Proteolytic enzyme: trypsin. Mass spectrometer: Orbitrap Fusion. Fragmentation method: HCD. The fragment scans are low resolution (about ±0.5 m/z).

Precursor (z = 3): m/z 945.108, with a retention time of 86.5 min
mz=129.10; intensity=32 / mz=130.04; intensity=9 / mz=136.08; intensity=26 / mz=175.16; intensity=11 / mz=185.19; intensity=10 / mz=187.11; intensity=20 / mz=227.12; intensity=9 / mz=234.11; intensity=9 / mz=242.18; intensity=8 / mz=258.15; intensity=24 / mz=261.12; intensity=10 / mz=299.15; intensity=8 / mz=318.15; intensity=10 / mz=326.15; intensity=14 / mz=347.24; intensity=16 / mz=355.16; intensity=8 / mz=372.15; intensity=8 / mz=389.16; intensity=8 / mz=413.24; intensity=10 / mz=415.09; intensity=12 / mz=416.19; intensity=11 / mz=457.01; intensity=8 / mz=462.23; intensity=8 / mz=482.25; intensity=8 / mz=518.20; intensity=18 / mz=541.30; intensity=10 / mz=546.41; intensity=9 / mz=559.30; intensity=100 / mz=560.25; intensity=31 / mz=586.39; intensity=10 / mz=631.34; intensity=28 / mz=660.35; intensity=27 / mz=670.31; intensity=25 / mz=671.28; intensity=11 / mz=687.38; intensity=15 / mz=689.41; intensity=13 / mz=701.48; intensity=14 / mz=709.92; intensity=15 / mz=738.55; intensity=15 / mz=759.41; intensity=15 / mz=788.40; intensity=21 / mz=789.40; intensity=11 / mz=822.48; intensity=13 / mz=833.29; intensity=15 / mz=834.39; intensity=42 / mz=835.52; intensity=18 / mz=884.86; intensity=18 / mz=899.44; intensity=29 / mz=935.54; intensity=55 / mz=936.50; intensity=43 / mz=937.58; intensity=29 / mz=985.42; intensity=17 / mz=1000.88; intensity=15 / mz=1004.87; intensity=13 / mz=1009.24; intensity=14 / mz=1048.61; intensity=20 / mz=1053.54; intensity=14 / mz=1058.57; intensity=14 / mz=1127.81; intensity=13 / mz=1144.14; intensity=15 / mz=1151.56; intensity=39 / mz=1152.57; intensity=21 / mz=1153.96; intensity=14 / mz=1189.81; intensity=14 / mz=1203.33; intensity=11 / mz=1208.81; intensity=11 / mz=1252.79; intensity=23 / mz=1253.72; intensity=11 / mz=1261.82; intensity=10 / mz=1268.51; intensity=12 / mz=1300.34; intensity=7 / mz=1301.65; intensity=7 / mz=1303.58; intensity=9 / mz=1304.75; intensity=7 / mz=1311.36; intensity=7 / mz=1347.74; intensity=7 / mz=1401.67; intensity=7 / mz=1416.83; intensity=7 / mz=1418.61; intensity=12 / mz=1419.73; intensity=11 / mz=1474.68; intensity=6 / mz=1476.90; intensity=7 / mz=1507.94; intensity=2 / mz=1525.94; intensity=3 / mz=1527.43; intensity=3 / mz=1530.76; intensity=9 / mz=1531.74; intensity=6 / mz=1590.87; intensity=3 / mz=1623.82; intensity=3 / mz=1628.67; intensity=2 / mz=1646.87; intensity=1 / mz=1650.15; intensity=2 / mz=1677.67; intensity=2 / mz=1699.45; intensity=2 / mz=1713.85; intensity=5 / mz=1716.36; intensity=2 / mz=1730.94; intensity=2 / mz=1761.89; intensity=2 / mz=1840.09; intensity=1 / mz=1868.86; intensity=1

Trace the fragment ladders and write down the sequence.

The precursor has m/z 945.108 and charge 3+, which gives a neutral mass of 2832.302 Da.

We read the y series from the C-terminus, starting from water plus a proton (19.018):
y2 234.11: +215.09 = a gap, perhaps K/Q + S, or N + T
y3 347.24: +113.13 = L/I
y4 462.23: +114.99 = D
y5 559.30: +97.07 = P
y6 687.38: +128.08 = K/Q
y7 834.39: +147.01 = F
y8 935.54: +101.15 = T
y9 1048.61: +113.07 = L/I
y10 1151.56: +102.95 = C
y11 1252.79: +101.23 = T
y13 1530.76: +277.97 = a gap, perhaps D + Y, or F + M, or M + M(+15.99)
The whole peptide (MH+) lies 1302.55 above the last y ion, matching an open gap

b ions, from the N-terminus, starting at a proton (1.007):
b(n) 129.10: +128.09 = a gap, perhaps K/Q, or A + G
b(n) 258.15: +129.05 = E
b(n) 389.16: +131.01 = M
b(n) 518.20: +129.04 = E
b(n) 631.34: +113.14 = L/I
b(n) 759.41: +128.07 = K/Q
b(n) 1303.58: +544.17 = an open gap
b(n) 1418.61: +115.03 = D

The complement of y 1252.79 lies 162.92 from b 1418.61: Y

Putting the steps together: (128.09 Da)EMEL(K/Q)(544.17 Da)DYTCLTF(K/Q)PDL(215.09 Da). This is not a full sequence. Leu and Ile weigh the same, so both are written L.

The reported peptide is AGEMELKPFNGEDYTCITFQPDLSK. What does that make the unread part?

Gap 128.09 -> AG (128.059)
Gap 544.17 -> PFNGE (544.228)
Gap 215.09 -> SK (215.127)
Whole peptide: calculated 2832.299 Da, measured 2832.302.

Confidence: 0.99
Identified fragments: 129.10 b2; 136.08 Imm-Y; 234.11 y2; 258.15 b3; 347.24 y3; 372.15 b4-17; 389.16 b4; 462.23 y4; 518.20 b5; 541.30 y5-18; 559.30 y5; 560.25 y5 M+1; 631.34 b6; 687.38 y6; 709.92 b13^2; 759.41 b7; 834.39 y7; 835.52 y7 M+1; 884.86 b16-17^2 or b16-18^2; 935.54 y8; 985.42 b9-18; 1000.88 b18^2; 1048.61 y9; 1151.56 y10; 1152.57 y10 M+1; 1252.79 y11; 1253.72 y11 M+1; 1303.58 b12; 1304.75 b12 M+1; 1401.67 b13-17; 1418.61 b13; 1419.73 b13 M+1; 1530.76 y13; 1531.74 y13 M+1